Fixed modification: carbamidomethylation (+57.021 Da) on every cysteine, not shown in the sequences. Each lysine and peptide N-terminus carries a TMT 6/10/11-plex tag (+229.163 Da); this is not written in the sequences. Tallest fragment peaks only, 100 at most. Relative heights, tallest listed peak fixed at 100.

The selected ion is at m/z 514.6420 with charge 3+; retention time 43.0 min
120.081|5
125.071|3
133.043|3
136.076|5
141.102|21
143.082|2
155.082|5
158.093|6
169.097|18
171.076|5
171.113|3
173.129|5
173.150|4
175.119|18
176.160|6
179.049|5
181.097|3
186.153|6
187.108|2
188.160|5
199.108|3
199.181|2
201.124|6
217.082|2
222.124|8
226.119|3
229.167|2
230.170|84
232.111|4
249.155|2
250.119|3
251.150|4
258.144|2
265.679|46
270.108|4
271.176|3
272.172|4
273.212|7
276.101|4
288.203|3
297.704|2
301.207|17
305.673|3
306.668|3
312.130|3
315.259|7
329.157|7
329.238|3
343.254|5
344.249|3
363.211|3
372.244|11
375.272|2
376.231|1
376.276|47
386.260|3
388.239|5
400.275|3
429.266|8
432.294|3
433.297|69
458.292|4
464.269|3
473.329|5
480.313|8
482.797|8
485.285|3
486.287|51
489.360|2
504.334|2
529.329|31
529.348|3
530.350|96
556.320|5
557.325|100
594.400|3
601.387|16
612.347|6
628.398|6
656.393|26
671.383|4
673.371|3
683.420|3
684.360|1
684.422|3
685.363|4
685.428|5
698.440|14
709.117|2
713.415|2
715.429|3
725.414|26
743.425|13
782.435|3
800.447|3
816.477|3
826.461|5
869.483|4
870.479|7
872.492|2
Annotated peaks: 376.28 y1 +K; 433.30 y2 +G; 530.35 y3 +P; 265.68 y3^2; 601.39 y4 +A; 698.44 y5 +P; 301.21 b1 +A; 372.24 b2 +A; 429.27 b3 +G; 486.29 b4 +G; 557.33 b5 +A; 656.39 b6 +V; 743.43 b7 +S; 612.35 y12-H2O^2; 725.41 b7-H2O; 826.46 b8-H2O; 273.21 a1; 344.25 a2; 458.29 a4; 529.33 a5; 628.40 a6; 715.43 a7; 141.10 int. PA-CO; 155.08 int. PG; 169.10 int. PA; 171.11 int. AV; 181.10 int. TP-H2O; 187.11 int. VS; 199.11 int. TP; 226.12 int. APG; 258.14 int. AVS; 230.17 cleaved tag
Candidate: AAGGAVSTPAPGK
P(correct): 99%
Elemental formula: C62[13C]8H118N16[15N]2O20
Calculated mass: 1540.8979 Da
Mass error: +4.1 ppm
Bond coverage: 12 of 12
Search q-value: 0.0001
Source protein: Nucleolar and coiled-body phosphoprotein 1 (Nolc1, E9Q5C9)
Position in protein: 497-509

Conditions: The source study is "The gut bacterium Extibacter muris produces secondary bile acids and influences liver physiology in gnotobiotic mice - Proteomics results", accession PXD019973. The specimen is from Mus musculus. Sample details: material: liver. Digestion was done with trypsin. MS/MS acquired on Q Exactive HF.